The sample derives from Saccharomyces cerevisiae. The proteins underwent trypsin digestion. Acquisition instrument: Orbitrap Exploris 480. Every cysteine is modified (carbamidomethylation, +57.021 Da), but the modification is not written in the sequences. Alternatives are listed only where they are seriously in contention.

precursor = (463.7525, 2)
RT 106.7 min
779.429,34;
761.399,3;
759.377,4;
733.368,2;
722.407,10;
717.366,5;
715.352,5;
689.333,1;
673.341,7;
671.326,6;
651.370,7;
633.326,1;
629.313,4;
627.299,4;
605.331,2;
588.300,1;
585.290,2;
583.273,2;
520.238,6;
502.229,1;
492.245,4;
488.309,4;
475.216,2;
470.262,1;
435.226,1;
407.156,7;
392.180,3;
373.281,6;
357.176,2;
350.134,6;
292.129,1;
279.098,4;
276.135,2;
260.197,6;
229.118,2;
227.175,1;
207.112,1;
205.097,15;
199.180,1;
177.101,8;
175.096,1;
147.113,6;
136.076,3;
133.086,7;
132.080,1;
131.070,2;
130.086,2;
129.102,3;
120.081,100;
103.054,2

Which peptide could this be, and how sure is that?
FGAYDLLK - 99%

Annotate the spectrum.
immonium F = 120.081; y1-H2O = 129.102; y1-NH3 = 130.086; immonium Y = 136.076; y1 = 147.113; a2 = 177.101; int LL-CO = 199.180; b2 = 205.097; int LL = 227.175; int DL = 229.118; y2 = 260.197; b3 = 276.135; int YD = 279.098; int GAY = 292.129; int AYD = 350.134; y3 = 373.281; int YDL = 392.180; int GAYD = 407.156; y4 = 488.309; y5 = 651.370; y6 = 722.407; y7 = 779.429

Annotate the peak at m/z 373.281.
m/z 373.281 is y3: the last 3 residues (LLK), charge 1+.

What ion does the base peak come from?
That's immonium F at m/z 120.081, in other words the immonium ion of phenylalanine.

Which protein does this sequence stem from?
Mitochondrial dicarboxylate transporter (DIC1, Q06143), residues 86 to 93.

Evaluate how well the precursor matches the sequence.
Taking 463.7527 as the calculated m/z, the error equals -0.5 ppm.